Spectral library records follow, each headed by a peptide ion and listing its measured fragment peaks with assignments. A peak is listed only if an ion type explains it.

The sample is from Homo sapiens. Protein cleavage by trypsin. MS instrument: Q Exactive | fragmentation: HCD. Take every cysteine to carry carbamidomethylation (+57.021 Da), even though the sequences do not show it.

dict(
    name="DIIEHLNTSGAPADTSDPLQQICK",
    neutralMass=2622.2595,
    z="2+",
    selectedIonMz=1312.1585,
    mass=[2015.933,1737.762,1720.777,1719.816,1687.787,1600.749,1543.730,1472.692,1434.682,1303.600,1189.607,1151.590,1141.537,1134.550,1133.568,1133.037,1123.584,1080.530,1077.019,1023.522,1005.501,1001.519,936.477,886.494,835.440,721.394,676.347,608.314,420.234,307.147],
    rel=[9,55,9,7,20,16,9,73,18,32,29,73,7,10,7,6,7,13,16,8,7,6,18,100,21,35,10,34,13,23],
    label=["y_19","b_17","b_17-17","b_17-18","y_16","y_15","y_14","y_13","b_14","p-17^2+","y_10","b_11","y_21^2+","b_11-17","b_11-18","y_21-17^2+","a_11","b_10","y_20^2+","b_9","b_9-18","y_8","b_8","y_7","b_7","b_6","y_5","b_5","y_3","y_2"]
)
Match confidence: very high, 99%